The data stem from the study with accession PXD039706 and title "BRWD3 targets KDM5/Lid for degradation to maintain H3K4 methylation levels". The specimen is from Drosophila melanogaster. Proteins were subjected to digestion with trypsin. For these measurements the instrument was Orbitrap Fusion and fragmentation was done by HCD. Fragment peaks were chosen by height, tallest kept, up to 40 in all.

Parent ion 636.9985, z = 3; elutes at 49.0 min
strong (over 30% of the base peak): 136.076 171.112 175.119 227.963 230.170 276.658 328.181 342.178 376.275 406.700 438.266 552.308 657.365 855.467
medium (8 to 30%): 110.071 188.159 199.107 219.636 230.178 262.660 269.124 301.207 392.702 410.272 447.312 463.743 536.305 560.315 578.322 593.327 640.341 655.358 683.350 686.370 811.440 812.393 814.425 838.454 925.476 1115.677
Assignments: y1 = 175.119, y5 = 560.315, y6 = 657.365, y8 = 855.467, b1 = 301.207, b2 = 438.266, b2^2 = 219.636, b3 = 552.308, b3^2 = 276.658, b4 = 683.350, b4^2 = 342.178, b5 = 812.393, b5^2 = 406.700, b6 = 925.476, y6-NH3 = 640.341, a2 = 410.272, a4 = 655.358, internal PT-CO = 171.112, internal PT = 199.107, internal PGN = 269.124, Imm-H = 110.071, cleaved tag = 230.170
Proposed peptide: [+229.1629]-AHNMELEPTPGNTLR
Certainty: firm
Modified residues: a TMT 6/10/11-plex tag on the N-terminus
Theoretical neutral mass: 1907.9726 Da
Matched intensity: 66%
Bonds covered: 10 of 14
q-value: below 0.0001
Neutral mass: 1907.974 Da
Residues the ladder does not order: P8-T9, G11-L14